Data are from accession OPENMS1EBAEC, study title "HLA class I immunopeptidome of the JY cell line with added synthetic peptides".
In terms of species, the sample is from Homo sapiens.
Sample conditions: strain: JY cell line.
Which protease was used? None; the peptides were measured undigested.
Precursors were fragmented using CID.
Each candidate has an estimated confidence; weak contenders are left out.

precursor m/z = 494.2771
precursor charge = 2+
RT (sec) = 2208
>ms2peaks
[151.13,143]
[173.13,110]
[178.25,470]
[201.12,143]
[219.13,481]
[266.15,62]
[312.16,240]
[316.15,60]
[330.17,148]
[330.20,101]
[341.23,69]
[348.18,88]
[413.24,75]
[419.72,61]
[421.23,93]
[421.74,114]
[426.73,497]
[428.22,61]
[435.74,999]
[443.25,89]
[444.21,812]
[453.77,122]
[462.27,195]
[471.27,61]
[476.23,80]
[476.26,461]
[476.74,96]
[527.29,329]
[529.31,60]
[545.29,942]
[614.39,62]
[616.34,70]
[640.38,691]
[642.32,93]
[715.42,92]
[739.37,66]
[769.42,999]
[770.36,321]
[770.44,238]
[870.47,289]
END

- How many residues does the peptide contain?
  The peptide is 9 residues long.

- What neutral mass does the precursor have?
  986.540 Da, obtained as 2 × (m/z − 1.00728).

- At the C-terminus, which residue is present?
  V, valine.

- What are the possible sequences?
    ALRGEIETV	almost certain, 99%

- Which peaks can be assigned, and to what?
  y2-H2O 201.12, y2 219.13, y3-H2O 330.17, b3 341.23, y3 348.18, b8-H2O²⁺ 426.73, b8²⁺ 435.74, y4-H2O 443.25, b5 527.29, b6 640.38, b7 769.42, b8 870.47